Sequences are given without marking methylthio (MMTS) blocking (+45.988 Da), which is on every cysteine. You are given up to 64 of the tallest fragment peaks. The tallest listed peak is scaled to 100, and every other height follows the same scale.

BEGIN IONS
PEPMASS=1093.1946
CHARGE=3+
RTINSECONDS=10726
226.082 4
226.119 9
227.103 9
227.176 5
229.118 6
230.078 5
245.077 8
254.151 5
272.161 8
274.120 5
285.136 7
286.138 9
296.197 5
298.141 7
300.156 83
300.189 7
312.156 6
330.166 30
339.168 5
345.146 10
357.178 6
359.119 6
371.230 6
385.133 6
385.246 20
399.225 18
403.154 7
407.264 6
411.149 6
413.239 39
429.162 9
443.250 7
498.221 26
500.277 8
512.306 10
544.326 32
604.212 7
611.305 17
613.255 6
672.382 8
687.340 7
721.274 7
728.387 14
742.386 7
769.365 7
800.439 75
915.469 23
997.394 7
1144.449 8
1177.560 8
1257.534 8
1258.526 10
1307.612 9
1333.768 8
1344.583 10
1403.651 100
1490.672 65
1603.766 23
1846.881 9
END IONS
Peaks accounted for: 407.264 = y3 | 544.326 = y4 | 672.382 = y5 | 800.439 = y7 | 915.469 = y8 | 1177.560 = y10 | 1403.651 = y12 | 1490.672 = y13 | 1603.766 = y14 | 1846.881 = y16 | 300.156 = b3 | 413.239 = b4 | 512.306 = b5 | 728.387 = b7 | 272.161 = a3 | 385.246 = a4 | 227.103 = PE internal | 227.176 = II internal | 229.118 = DI internal | 230.078 = DN internal | 285.136 = HF internal | 286.138 = LDG internal | 312.156 = SEL-H2O internal | 330.166 = SEL internal | 339.168 = NEL-H2O internal | 357.178 = NEL internal | 359.119 = DNE internal | 371.230 = LLGS internal | 443.250 = SELL internal | 604.212 = PECLD internal
Best hit: ADIIVSELLGSFADNELSPECLDGAQHFLK
Match confidence: 0.90
Not ruled out: nothing close
Calculated mass: 3276.5683 Da; Precursor error: -1.9 ppm; Share of listed intensity explained: 72%; Protein's organism: Homo sapiens; Measured neutral mass: 3276.562 Da

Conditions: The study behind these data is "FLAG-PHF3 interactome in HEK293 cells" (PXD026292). Source organism: Homo sapiens. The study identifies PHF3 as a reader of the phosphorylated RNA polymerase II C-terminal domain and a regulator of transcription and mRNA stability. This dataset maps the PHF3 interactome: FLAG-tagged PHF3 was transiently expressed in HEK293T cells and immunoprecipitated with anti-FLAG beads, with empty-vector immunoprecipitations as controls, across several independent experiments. The sample: strain: HEK293T; material: cells (anti-FLAG immunoprecipitate); treatment: empty vector control; time: 48 h after transfection; extract: glycine eluate, trypsin digest. The protein sample was treated with trypsin for digestion. The measurements used Q Exactive as the mass spectrometer and HCD for fragmentation.